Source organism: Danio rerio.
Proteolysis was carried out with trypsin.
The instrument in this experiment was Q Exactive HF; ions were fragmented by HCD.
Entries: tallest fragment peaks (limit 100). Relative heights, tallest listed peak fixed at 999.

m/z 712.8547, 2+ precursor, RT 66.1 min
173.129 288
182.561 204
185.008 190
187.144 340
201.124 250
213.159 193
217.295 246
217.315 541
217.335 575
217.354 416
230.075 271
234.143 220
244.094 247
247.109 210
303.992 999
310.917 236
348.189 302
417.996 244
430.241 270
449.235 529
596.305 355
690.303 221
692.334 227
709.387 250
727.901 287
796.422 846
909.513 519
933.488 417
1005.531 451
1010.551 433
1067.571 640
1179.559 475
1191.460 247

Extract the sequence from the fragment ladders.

The precursor has m/z 712.8547 and charge 2+, which gives a neutral mass of 1423.695 Da.

y series (read from the C-terminus; start 19.018, water plus a proton):
y2 234.143: +215.125 = a gap consistent with K + S
y3 348.189: +114.046 = N
y4 449.235: +101.046 = T
y5 596.305: +147.070 = F
y6 709.387: +113.082 = L/I
y7 796.422: +87.035 = S
y8 909.513: +113.091 = L/I
y9 1010.551: +101.038 = T
y10 1067.571: +57.020 = G
The whole peptide (MH+) lies 357.13 above the last y ion, matching a gap, not read here

Sequence with mass gaps: <gap 357.13>GTLSLFTN<gap 215.125>. Leu and Ile weigh the same, so both are written L.

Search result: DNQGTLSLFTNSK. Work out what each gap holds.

357.13 = DNQ (calculated 357.128)
215.125 = SK (calculated 215.127)
Whole peptide: calculated 1423.694 Da, measured 1423.695.

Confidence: near certain
Marked peaks: 230.08 = b(2)+ | 234.14 = y(2)+ | 348.19 = y(3)+ | 449.24 = y(4)+ | 596.31 = y(5)+ | 709.39 = y(6)+ | 796.42 = y(7)+ | 909.51 = y(8)+ | 1010.55 = y(9)+ | 1067.57 = y(10)+